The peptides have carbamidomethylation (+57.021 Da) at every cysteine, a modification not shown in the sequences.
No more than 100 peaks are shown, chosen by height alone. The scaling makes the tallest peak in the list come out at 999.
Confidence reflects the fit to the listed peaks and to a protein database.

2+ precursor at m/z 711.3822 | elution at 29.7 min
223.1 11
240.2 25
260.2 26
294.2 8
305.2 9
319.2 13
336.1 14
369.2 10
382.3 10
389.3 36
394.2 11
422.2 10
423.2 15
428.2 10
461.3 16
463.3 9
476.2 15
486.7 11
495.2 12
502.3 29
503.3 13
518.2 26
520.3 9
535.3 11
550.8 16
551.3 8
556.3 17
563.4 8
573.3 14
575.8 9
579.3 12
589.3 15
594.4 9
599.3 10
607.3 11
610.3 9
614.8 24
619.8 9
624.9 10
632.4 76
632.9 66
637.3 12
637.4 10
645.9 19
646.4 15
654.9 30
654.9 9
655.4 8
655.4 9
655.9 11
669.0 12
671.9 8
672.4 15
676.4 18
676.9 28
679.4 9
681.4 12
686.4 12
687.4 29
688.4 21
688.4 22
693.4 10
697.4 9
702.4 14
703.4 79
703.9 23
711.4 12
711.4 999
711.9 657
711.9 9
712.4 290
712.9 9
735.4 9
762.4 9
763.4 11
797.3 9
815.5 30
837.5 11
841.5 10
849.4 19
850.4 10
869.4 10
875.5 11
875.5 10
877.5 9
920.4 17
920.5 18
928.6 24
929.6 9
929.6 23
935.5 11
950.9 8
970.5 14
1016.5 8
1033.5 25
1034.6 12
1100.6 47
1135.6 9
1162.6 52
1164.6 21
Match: ASYGDLKNAIEKL (prob. 0.99)
PTMs: none
Error: -4.5 ppm
Intensity explained: 16%
Measured neutral mass: 1420.750 Da
Marked peaks:
m/z 632.4: y11(2+)
m/z 1162.6: b11
m/z 1100.6: y10
m/z 389.3: y3
m/z 815.5: y7
m/z 502.3: y4
m/z 687.4: y6
m/z 260.2: y2
m/z 1033.5: b10
m/z 928.6: y8
m/z 849.4: b8
m/z 920.5: b9
m/z 556.3: y5-NH3
m/z 550.8: y10(2+)
m/z 589.3: b6-H2O
m/z 476.2: b5-H2O
m/z 702.4: prec-H2O(2+)
m/z 573.3: y5
m/z 503.3: y4 M+1
m/z 1034.6: b10 M+1
m/z 607.3: b6
m/z 850.4: b8 M+1
m/z 929.6: y8 M+1
m/z 735.4: b7
m/z 294.2: a3
m/z 1016.5: b10-NH3

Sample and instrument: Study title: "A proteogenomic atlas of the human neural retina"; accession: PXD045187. Organism of origin: Homo sapiens. Sample details: material: neural retina; clinical group: healthy (no visual impairment). Proteolysis: chymotrypsin. Run on timsTOF Pro 2. Fragment tolerance: 0.5 m/z.